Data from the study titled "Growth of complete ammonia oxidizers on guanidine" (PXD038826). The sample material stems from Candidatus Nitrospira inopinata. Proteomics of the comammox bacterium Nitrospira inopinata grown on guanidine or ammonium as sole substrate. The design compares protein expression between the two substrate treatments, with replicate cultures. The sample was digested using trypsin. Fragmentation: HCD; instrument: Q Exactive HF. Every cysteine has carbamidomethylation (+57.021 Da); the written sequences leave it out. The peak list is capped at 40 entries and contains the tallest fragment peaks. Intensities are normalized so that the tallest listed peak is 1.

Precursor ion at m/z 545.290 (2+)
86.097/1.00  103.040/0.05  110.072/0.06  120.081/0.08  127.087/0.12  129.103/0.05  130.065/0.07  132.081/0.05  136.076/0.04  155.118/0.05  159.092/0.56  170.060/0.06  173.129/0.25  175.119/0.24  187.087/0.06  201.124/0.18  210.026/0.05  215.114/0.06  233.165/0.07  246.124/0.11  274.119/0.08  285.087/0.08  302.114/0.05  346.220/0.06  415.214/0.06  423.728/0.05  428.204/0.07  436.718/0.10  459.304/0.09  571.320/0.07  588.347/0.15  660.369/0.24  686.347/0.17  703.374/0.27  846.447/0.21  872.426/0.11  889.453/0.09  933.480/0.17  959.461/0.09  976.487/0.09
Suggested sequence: LSWDEIK[+43.0058]R
Probability: 90%
PTMs: carbamylation on K7 | Chemical formula: C48H76N14O15 | Explained intensity: 68% | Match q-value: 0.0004 | Order not shown by the fragments: none
Annotation: {"y1 +R": 175.119, "y2 +K[+43.0058]": 346.220, "y3 +I": 459.304, "y4 +E": 588.347, "y5 +D": 703.374, "y6 +W": 889.453, "y7 +S": 976.487, "b2 +LS": 201.124, "y4-NH3": 571.320, "y5-NH3": 686.347, "y6-NH3": 872.426, "y6-NH3 2+": 436.718, "y7-NH3": 959.461, "a2": 173.129, "internal SW-CO": 246.124, "internal SW": 274.119, "internal WD": 302.114, "immonium L/I": 86.097, "immonium W": 159.092}